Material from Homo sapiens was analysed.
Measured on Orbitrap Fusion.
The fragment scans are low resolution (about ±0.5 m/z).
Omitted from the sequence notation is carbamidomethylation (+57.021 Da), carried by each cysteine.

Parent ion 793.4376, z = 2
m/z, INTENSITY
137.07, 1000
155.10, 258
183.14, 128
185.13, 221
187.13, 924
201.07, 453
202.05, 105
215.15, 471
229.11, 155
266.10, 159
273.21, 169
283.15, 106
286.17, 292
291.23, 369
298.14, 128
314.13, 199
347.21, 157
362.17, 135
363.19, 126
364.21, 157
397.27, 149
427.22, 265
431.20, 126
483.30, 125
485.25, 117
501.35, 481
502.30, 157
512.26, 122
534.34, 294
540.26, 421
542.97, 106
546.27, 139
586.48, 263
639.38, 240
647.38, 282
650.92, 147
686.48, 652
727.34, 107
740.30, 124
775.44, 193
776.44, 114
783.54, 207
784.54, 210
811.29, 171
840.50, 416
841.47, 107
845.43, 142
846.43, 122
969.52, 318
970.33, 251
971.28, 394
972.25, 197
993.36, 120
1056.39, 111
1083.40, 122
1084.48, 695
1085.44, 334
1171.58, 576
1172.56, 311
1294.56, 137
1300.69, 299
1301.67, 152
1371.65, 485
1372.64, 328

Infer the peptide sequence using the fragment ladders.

In neutral form, the 2+ precursor at m/z 793.4376 has a mass of 1584.861 Da.

For the y series, read from the C-terminus and start from water plus a proton (19.018):
y? 185.13: +166.11 = an unresolved gap
y? 298.14: +113.01 = L/I
y? 397.27: +99.13 = V
y? 534.34: +137.07 = H
y? 647.38: +113.04 = L/I
y? 783.54: +136.16 = an unresolved gap
y? 840.50: +56.96 = G
y? 969.52: +129.02 = E
y? 1084.48: +114.96 = D
y? 1171.58: +87.10 = S
y? 1300.69: +129.11 = E
y? 1371.65: +70.96 = A
From: last y ion; to: whole peptide (MH+); difference: 214.22 = a gap, perhaps D + V, or L/I + T

Here is the b series, read from the N-terminus and starting from a proton (1.007):
b2 215.15: +214.14 = a gap, perhaps D + V, or L/I + T
b3 286.17: +71.02 = A

What the steps support is <214.14>AESDEG<136.16>LHVL<166.11>; they leave the rest open. Each L may be isoleucine.

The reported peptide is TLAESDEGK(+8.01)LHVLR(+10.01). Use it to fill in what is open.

TL weighs 214.132, for the gap of 214.14.
K(+8.01) weighs 136.109, for the gap of 136.16.
R(+10.01) weighs 166.109, for the gap of 166.11.
The peptide's calculated mass is 1584.859 Da.

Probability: 0.99
Labelled peaks: y(1)+ 185.13; a(2)+ 187.13; b(2)+ 215.15; b(3)+ 286.17; y(2)+ 298.14; y(3)+ 397.27; y(8)++ 485.25; y(4)+ 534.34; y(9)++ 542.97; y(5)+ 647.38; y(11)++ 650.92; y(12)++ 686.48; y(6)+ 783.54; parent-H2O++ 784.54; y(7)+ 840.50; y(7)+ isotope 841.47; y(8)+ 969.52; y(8)+ isotope 970.33; y(9)+ 1084.48; y(9)+ isotope 1085.44; y(10)+ 1171.58; y(10)+ isotope 1172.56; y(11)+ 1300.69; y(11)+ isotope 1301.67; y(12)+ 1371.65; y(12)+ isotope 1372.64